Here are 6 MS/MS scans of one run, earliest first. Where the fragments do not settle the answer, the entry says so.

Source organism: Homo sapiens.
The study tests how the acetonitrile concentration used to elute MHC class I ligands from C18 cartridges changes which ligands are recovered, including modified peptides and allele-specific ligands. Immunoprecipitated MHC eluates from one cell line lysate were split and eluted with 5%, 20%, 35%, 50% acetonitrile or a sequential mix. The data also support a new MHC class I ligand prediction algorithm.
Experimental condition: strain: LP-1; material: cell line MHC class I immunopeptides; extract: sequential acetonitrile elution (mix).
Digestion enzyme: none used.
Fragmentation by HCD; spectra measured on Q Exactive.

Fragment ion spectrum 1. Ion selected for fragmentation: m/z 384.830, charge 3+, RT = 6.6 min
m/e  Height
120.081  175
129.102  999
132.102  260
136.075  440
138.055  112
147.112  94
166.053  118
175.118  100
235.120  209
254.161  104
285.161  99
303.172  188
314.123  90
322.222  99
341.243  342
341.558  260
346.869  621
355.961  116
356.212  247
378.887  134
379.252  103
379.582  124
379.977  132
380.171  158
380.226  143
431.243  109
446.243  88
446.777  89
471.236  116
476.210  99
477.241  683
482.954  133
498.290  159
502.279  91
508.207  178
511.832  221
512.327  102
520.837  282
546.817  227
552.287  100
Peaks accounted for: no ion series assigned
Proposed sequence: not identified

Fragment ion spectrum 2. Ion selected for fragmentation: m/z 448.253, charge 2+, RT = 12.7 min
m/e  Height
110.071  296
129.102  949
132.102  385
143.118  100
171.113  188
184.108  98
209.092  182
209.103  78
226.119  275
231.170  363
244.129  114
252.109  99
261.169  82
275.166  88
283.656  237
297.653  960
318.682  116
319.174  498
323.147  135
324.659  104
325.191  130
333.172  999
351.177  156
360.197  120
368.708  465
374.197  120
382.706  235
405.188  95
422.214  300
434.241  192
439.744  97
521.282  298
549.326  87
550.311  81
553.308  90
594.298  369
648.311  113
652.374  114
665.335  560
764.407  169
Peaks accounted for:
y1 +L	132.102
y2 +V	231.170
y5 +NHA	553.308
y6 +V	652.374
b2 +DK	244.129
b5 +VNH	594.298
b5(2+)	297.653
b6 +A	665.335
b6(2+)	333.172
b7 +V	764.407
b7(2+)	382.706
b2-H2O	226.119
b6-NH3	648.311
b6-NH3(2+)	324.659
parent-NH3(2+)	439.744
int. AV-CO	143.118
int. AV	171.113
int. HA	209.103
int. NH	252.109
int. NHA	323.147
int. VNH	351.177
int. VNHA	422.214
Imm-H	110.071
Proposed sequence: DKVNHAVL [80%] / another sequence or form [20%]

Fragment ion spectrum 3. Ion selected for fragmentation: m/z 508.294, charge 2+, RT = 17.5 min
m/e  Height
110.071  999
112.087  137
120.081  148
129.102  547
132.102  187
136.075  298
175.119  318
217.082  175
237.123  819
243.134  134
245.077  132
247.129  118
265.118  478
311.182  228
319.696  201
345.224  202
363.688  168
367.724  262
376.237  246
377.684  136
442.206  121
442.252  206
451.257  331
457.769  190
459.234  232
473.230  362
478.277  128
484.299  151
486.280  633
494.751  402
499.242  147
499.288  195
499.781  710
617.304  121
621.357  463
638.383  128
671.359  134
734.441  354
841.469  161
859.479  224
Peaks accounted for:
y1 +R	175.119
y3 +IG	345.224
y5 +HR	638.383
y5(2+)	319.696
y6(2+) +L	376.237
y7(2+) +Y	457.769
b2 +TY	265.118
b5 +LHR	671.359
b7 +IG	841.469
y4-NH3	484.299
y5-NH3	621.357
y5-NH3(2+)	311.182
y6-NH3	734.441
y6-NH3(2+)	367.724
a2	237.123
parent-H2O(2+)	499.288
parent-NH3(2+)	499.781
Imm-H	110.071
Imm-R-NH3	112.087
Imm-Y	136.075
Proposed sequence: TYLHRIGR [50%] / TYLHRVAR [40%]
The fragments do not clearly separate these candidates.

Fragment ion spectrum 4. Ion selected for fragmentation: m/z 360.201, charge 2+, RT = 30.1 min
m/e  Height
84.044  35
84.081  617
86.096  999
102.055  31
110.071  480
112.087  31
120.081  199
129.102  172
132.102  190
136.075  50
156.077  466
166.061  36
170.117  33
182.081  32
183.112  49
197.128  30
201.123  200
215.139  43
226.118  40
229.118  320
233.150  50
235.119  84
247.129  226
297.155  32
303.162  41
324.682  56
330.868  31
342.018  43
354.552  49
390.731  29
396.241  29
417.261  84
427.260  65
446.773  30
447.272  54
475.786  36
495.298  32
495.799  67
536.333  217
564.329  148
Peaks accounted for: no ion series assigned
Proposed sequence: unidentified

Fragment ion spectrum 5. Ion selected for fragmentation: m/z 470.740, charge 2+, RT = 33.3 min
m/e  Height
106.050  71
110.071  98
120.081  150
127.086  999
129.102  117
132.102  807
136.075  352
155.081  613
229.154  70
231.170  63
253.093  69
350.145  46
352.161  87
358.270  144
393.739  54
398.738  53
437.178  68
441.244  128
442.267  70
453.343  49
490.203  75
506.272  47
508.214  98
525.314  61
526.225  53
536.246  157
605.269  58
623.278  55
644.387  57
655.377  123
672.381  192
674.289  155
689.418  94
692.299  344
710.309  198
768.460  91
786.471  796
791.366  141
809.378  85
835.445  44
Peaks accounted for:
y1 +L	132.102
y2 +V	231.170
b4	437.178
b5 +V	536.246
b6 +S	623.278
b7 +S	710.309
b8 +V	809.378
b6-H2O	605.269
b7-H2O	692.299
b8-H2O	791.366
int. PHD	350.145
int. HDV	352.161
Imm-H	110.071
Proposed sequence: SPHDVSSVL [80%] / HPSVDSSVL [10%]
The fragments do not clearly separate these candidates.

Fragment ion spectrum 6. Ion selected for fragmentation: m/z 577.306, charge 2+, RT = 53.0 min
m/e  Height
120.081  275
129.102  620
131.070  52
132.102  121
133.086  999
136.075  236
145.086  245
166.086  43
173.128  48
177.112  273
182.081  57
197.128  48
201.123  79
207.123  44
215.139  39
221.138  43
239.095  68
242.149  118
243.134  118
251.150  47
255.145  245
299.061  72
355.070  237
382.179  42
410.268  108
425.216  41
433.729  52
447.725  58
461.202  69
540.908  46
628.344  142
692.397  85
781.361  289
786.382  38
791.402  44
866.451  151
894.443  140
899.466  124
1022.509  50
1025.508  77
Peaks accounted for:
y2 +HV	255.145
y5 +PYI	628.344
y6 +Y	791.402
y8 +SF	1025.508
b6	786.382
b7 +I	899.466
Imm-F	120.081
Imm-Y	136.075
Proposed sequence: KSFYPYIHV [95%]